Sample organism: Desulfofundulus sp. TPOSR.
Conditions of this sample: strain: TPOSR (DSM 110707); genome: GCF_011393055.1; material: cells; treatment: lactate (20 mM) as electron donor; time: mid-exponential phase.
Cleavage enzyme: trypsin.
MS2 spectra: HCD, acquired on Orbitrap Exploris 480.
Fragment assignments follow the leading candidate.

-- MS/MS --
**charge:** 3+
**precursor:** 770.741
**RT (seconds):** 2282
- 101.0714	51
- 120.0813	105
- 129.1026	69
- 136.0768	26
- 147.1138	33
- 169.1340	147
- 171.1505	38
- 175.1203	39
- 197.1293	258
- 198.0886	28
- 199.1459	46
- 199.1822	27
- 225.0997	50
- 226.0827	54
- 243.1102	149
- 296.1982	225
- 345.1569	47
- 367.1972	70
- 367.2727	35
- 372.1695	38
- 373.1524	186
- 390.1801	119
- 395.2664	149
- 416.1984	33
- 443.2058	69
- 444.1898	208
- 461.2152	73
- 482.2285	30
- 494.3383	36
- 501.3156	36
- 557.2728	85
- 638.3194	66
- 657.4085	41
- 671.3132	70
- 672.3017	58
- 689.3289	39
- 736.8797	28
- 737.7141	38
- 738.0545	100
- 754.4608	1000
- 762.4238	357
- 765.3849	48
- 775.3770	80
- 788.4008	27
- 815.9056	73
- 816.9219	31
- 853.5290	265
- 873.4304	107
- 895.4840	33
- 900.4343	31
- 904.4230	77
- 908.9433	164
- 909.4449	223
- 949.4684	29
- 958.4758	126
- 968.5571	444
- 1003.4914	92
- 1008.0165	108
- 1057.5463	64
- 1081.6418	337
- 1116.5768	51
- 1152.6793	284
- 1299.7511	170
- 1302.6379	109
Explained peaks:
147.11 y1 +K
367.20 y3 +GY
482.23 y4 +D
638.32 y6 +GV
775.38 y7 +H
904.42 y8 +E
1003.49 y9 +V
1116.58 y10 +I
1302.64 y12 +GE
736.88 y14++ +GL
765.38 y15++ +G
815.91 y16++ +T
873.43 y17++ +D
908.94 y18++ +A
958.48 y19++ +V
1008.02 y20++ +V
1057.55 y21++ +V
737.71 y22+++ +P
197.13 b2 +VP
296.20 b3 +V
395.27 b4 +V
494.34 b5 +V
895.48 b10
129.10 y1-H2O
900.43 y18-NH3++
949.47 y19-H2O++
169.13 a2
367.27 a4
136.08 imm Y
909.44 y18++ isotope
Proposed peptide: VPVVVADTGGLGEIVEHGVDGYK
Confidence: 99%
Close rivals: none found
Monoisotopic mass: 2309.1903 Da | Intensity explained: 36% | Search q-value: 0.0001 | Protein match: 1,4-alpha-glucan branching enzyme (SAMN02745219_00624, A0A1M6CBA7) | Residues: 849-871 | Measured neutral mass: 2309.201 Da